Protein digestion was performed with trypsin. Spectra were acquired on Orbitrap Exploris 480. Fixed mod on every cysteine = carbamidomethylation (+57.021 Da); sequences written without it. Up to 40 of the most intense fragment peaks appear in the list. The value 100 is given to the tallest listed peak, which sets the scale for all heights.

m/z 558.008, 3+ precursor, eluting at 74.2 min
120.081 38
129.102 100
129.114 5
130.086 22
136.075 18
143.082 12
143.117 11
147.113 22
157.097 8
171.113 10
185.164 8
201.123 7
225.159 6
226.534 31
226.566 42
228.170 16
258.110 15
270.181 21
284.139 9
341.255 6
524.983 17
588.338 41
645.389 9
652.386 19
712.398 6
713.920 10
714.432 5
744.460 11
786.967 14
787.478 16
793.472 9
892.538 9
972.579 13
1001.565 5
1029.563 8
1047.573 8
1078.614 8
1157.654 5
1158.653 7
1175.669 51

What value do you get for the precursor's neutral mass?
Mass (neutral) 1671.002 Da, computed as (m/z − 1.00728) × 3.

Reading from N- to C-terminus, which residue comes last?
K, lysine.

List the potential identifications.
VGLVKPWVFRPFVK
Assignment confidence: secure, 99%

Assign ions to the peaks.
120.08  F immonium
129.10  a2
129.11  R immonium
130.09  y1-NH3
143.12  internal GL-CO
147.11  y1
157.10  b2
171.11  internal GL
228.17  y2-H2O
270.18  b3
284.14  internal PW
341.26  internal LVK
524.98  y13+++
588.34  y9++
652.39  y10++
713.92  b12++
786.97  y13++
793.47  y6
892.54  y7
1078.61  y8
1158.65  y9-NH3
1175.67  y9